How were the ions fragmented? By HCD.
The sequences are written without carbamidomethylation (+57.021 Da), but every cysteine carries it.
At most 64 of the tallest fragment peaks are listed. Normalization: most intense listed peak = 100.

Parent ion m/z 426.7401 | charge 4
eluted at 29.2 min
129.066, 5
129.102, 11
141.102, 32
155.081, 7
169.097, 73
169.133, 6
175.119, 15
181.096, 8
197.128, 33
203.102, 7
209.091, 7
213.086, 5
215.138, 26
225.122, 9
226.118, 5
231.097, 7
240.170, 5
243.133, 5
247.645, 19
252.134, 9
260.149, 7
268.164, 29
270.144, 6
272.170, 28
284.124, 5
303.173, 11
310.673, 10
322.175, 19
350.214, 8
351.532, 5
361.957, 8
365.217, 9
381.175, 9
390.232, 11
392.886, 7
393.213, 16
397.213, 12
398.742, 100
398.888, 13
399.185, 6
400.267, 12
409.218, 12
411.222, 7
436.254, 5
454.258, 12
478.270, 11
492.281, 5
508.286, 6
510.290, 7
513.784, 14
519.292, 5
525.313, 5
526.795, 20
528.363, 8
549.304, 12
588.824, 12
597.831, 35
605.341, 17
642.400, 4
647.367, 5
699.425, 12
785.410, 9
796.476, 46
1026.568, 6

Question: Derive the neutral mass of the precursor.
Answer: The neutral mass is 1702.931 Da, from (m/z − 1.00728) × 4.

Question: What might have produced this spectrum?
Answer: ELPAVPATEPGNKKPR 99%

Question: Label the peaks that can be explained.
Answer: 175.119 [y1]; 272.170 [y2]; 400.267 [y3]; 528.363 [y4]; 642.400 [y5]; 699.425 [y6]; 350.214 [y6++]; 796.476 [y7]; 398.742 [y7++]; 1026.568 [y9]; 513.784 [y9++]; 549.304 [y10++]; 597.831 [y11++]; 398.888 [y11+++]; 647.367 [y12++]; 243.133 [b2]; 411.222 [b4]; 510.290 [b5]; 478.270 [b14+++]; 390.232 [y7-NH3++]; 454.258 [y8-H2O++]; 588.824 [y11-H2O++]; 225.122 [b2-H2O]; 322.175 [b3-H2O]; 393.213 [b4-H2O]; 492.281 [b5-H2O]; 215.138 [a2]; 141.102 [internal PA-CO]; 155.081 [internal PG]; 169.097 [internal PA]; 169.133 [internal VP-CO]; 197.128 [internal VP]; 203.102 [internal TE-CO]; 213.086 [internal TE-H2O]; 231.097 [internal TE]; 252.134 [internal PAT-H2O]; 268.164 [internal PAV]; 270.144 [internal PAT]; 284.124 [internal EPG]; 365.217 [internal PAVP]; 399.185 [internal PATE]; 436.254 [internal PAVPA]; 525.313 [internal PGNKK]